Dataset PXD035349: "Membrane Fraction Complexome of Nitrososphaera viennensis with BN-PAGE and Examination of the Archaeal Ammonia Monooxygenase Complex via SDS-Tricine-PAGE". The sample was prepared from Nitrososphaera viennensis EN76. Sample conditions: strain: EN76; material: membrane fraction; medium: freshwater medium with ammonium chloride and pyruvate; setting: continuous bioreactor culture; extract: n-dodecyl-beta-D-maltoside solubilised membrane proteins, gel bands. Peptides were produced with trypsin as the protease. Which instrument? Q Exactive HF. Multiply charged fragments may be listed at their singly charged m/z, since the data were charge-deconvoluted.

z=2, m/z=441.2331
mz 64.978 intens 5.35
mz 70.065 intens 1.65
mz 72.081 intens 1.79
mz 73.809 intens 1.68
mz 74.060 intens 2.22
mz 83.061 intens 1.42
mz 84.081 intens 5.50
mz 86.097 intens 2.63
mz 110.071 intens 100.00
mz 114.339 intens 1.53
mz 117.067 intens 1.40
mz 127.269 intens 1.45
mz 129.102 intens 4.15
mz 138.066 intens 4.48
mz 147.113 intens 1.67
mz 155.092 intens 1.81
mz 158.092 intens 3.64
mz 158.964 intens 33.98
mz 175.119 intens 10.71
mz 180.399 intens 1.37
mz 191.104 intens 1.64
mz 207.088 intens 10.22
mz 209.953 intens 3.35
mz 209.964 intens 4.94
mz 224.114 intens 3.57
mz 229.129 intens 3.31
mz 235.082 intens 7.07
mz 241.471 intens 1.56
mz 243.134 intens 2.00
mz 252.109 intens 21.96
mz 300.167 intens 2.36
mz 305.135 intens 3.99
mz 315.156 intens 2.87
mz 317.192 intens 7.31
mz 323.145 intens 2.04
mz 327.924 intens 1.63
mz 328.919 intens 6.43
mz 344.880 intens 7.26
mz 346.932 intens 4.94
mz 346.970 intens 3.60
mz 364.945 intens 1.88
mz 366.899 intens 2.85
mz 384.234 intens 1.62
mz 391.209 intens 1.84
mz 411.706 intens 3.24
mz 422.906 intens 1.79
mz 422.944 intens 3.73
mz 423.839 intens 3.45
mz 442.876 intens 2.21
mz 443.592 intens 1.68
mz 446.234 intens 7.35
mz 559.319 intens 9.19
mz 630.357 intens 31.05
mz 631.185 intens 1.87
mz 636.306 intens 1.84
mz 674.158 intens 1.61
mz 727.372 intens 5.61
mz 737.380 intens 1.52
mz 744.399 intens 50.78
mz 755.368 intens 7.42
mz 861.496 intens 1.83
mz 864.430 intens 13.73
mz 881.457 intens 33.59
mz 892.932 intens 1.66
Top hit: HNALEAAR, very strong
Elemental formula: C36H60N14O12 | Calculated monoisotopic mass: 880.4515 Da | Cleavages seen: 7 of 7 | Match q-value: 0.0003 | Protein match: 50S ribosomal protein L10e (rpl10e, A0A060HGS7) | Protein's organism: Nitrososphaera viennensis | Observed mass: 880.452 Da | Residues the ladder does not order: none
Identified fragments:
| m/z | ion |
|---|---|
| 86.10 | imm L/I |
| 110.07 | imm H |
| 158.09 | y1-NH3 |
| 175.12 | y1 |
| 224.11 | a2 |
| 229.13 | y2-NH3 |
| 235.08 | b2-NH3 |
| 243.13 | int. LE |
| 252.11 | b2 |
| 300.17 | y3-NH3 |
| 305.14 | b3-H2O |
| 317.19 | y3 |
| 323.15 | b3 |
| 446.23 | y4 |
| 559.32 | y5 |
| 630.36 | y6 |
| 636.31 | b6 |
| 727.37 | y7-NH3 |
| 744.40 | y7 |
| 881.46 | parent |